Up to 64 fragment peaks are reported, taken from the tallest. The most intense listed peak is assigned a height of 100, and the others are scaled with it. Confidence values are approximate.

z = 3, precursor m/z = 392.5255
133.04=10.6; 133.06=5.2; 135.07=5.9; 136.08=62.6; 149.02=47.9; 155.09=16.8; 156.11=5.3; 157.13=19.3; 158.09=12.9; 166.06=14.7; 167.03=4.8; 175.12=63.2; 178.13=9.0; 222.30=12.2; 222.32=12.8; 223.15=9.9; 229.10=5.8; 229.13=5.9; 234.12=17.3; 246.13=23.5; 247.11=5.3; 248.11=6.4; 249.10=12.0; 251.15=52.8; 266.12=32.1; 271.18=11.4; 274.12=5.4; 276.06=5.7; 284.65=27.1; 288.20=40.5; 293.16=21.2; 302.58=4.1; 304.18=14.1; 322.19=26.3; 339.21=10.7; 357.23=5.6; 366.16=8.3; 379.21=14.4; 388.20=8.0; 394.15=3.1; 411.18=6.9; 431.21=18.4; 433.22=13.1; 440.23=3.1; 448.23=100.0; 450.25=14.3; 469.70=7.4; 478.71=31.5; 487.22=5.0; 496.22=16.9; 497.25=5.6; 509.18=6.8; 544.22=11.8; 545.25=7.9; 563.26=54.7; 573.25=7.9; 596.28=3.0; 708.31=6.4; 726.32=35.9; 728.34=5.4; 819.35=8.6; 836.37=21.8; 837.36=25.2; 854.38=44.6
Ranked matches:
1. ALHQYDC(+57.02)LR 0.99
Molecular formula: C50H78N16O15S
Calculated mass: 1174.5553 Da
Intensity explained: 69%
Backbone bonds with an ion: 7 of 8
From protein: Asparagine synthetase [glutamine-hydrolyzing] (KK1_046000, A0A151QSE2)
Position in protein: 375-383
Organism: Cajanus cajan
Residues whose order the peaks leave open: A1-L2
Interpreted peaks: {"175.12": "y1", "288.20": "y2", "448.23": "y3", "563.26": "y4", "726.32": "y5", "854.38": "y6", "496.22": "y7^2+", "322.19": "b3", "450.25": "b4", "728.34": "b6", "158.09": "y1-17", "271.18": "y2-17", "431.21": "y3-17", "545.25": "y4-18", "708.31": "y5-18", "836.37": "y6-18", "837.36": "y6-17", "487.22": "y7-18^2+", "304.18": "b3-18", "433.22": "b4-17", "596.28": "b5-17", "157.13": "a2", "223.15": "internal-LH-28", "246.13": "internal-C(+57.02)L-28", "251.15": "internal-LH", "266.12": "internal-HQ", "274.12": "internal-C(+57.02)L", "276.06": "internal-DC(+57.02)", "379.21": "internal-LHQ", "544.22": "internal-HQYD", "133.04": "Imm-C(cam)", "136.08": "Imm-Y"}

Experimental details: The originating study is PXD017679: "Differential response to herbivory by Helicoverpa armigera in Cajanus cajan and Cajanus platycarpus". The sample material stems from Cajanus cajan. Recorded for this sample: material: leaf. The proteins had been digested by trypsin. Instrument = Q Exactive HF.